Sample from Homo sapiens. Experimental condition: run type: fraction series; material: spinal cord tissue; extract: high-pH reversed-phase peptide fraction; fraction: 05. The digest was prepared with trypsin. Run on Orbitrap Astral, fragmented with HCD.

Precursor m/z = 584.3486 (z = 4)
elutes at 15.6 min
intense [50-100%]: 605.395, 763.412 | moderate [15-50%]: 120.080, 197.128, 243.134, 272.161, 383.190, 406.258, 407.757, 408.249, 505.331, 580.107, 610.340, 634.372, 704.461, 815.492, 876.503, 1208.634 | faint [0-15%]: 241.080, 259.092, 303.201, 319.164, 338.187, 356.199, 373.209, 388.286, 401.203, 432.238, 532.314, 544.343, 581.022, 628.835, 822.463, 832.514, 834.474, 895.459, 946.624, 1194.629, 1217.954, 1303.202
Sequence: (tmtpro)-TVEELLETGLIQVAT(-h2o)K(tmtpro)
Probability: 90%
Modified residues: a TMTpro tag on the N-terminus, dehydration on T15 and a TMTpro tag on K16 | Intensity explained: 66% | Bonds covered: 8 of 15 | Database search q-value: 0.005 | Residues the ladder does not order: L6-I11, A14-K16
What each peak is:
b4: 763.412
y3: 605.395
b3: 634.372
b1: 406.258
b2: 505.331
y4: 704.461
int(TGL): 272.161
b5: 876.503
y5-NH3++: 408.249
y5-NH3: 815.492
int(EL): 243.134
y5-H2O++: 407.757
int(EE): 259.092
y5: 832.514
y3++: 303.201
int(EE-H2O): 241.080
int(LETG): 401.203